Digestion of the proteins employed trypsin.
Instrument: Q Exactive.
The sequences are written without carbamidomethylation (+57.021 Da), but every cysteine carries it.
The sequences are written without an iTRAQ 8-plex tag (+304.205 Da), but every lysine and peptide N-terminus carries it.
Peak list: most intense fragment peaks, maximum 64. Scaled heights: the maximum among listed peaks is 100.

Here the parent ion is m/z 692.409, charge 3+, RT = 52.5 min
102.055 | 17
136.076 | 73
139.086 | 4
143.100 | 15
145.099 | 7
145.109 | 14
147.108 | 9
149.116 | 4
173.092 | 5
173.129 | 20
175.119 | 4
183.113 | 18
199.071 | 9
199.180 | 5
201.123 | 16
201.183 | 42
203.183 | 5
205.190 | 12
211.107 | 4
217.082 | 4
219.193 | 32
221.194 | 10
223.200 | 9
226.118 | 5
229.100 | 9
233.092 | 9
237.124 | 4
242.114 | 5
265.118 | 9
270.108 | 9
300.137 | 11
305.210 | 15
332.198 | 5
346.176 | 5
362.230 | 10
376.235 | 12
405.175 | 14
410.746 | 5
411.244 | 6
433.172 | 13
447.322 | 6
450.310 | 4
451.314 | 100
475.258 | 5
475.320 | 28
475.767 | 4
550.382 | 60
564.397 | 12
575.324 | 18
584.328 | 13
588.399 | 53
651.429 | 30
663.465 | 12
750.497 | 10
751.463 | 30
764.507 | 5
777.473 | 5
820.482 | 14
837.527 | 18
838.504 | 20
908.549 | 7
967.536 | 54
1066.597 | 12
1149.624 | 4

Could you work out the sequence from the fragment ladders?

From precursor m/z 692.409 and charge 3+, the neutral mass comes to 2074.205 Da.

The y series goes from the C-terminus, and its starting value is water plus a proton (19.018):
y1 451.314: +432.296 = K(+304.21)
y2 550.382: +99.068 = V
y3 663.465: +113.083 = L/I
y4 750.497: +87.032 = S
y5 837.527: +87.030 = S
y6 908.549: +71.022 = A
Subtracting the last y ion from MH+: 1166.66 = an open gap

b series, reading in from the N-terminus, initial value a proton (1.007):
b1 362.230: +361.223 = G with the terminal +304.21
b2 475.320: +113.090 = L/I
b3 588.399: +113.079 = L/I
b4 751.463: +163.064 = Y
b5 838.504: +87.041 = S
b6 967.536: +129.032 = E
b7 1066.597: +99.061 = V

Across the two ladders, b 1066.597 to the complement of y 908.549: 101.07 = T

The sequence assigned to this spectrum is GLLYSEVTASSLVK, and its computed mass is 2074.214 Da. Telling L from I takes more than these masses.

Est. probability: 0.99
Interpreted peaks:
451.31 → y1
550.38 → y2
663.47 → y3
750.50 → y4
837.53 → y5
908.55 → y6
362.23 → b1
475.32 → b2
588.40 → b3
751.46 → b4
838.50 → b5
967.54 → b6
1066.60 → b7
820.48 → b5-H2O
1149.62 → b8-H2O
447.32 → a2
173.09 → int TA
173.13 → int VT-CO
183.11 → int VT-H2O
199.07 → int SE-H2O
201.12 → int VT
217.08 → int SE
102.06 → imm E
136.08 → imm Y
305.21 → cleaved tag